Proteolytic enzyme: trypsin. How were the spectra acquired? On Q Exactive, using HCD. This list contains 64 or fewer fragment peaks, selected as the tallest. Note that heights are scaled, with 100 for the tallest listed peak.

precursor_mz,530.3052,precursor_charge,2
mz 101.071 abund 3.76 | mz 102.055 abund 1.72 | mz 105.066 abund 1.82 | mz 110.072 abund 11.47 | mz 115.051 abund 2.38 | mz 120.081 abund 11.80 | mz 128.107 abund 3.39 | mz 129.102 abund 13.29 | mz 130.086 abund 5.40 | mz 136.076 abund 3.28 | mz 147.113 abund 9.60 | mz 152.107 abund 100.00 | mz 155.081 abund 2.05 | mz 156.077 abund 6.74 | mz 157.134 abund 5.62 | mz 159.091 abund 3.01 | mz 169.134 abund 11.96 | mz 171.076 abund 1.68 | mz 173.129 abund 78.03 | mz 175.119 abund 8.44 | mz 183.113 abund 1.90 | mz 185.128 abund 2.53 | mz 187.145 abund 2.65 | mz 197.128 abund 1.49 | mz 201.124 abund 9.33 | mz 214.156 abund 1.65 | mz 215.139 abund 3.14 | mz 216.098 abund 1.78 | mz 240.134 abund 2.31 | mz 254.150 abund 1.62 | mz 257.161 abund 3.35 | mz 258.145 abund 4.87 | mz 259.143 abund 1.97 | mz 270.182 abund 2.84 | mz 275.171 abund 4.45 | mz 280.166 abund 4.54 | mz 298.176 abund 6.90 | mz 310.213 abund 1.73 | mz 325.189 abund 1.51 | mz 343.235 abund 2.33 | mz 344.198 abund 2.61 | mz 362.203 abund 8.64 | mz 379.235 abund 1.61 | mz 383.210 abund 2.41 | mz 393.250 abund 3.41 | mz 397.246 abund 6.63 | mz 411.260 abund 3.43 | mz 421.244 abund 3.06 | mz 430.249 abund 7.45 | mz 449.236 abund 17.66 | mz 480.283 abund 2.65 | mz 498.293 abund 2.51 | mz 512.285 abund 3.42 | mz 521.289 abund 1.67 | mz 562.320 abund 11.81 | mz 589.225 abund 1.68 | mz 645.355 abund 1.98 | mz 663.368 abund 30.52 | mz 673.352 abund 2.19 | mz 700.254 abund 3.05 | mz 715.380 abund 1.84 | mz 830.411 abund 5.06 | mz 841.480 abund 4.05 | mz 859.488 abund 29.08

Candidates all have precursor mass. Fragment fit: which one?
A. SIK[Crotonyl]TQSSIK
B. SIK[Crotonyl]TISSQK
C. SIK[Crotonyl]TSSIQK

Option B, SIK[Crotonyl]TISSQK.

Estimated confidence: near certain
Annotated peaks:
  173.129 a2
  663.368 y6
  859.488 y7
  449.236 y4
  129.102 y1-H2O
  562.320 y5
  147.113 y1
  201.124 b2
  362.203 y3
  430.249 y7 2+
  298.176 internal K[Crotonyl]T
  397.246 b3
  130.086 y1-NH3
  258.145 y2-NH3
  280.166 internal K[Crotonyl]T-H2O
  275.171 y2
  841.480 y7-H2O
  101.071 Imm-Q
  411.260 internal IK[Crotonyl]T
  393.250 internal IK[Crotonyl]T-H2O
  257.161 y2-H2O
  215.139 internal TI
  421.244 y7-H2O 2+
  270.182 internal K[Crotonyl]T-CO
  187.145 internal TI-CO
  480.283 b4-H2O
  498.293 b4
  645.355 y6-H2O
  183.113 b2-H2O
  216.098 internal SQ
  310.213 internal IK[Crotonyl]
  379.235 b3-H2O
  197.128 internal TI-H2O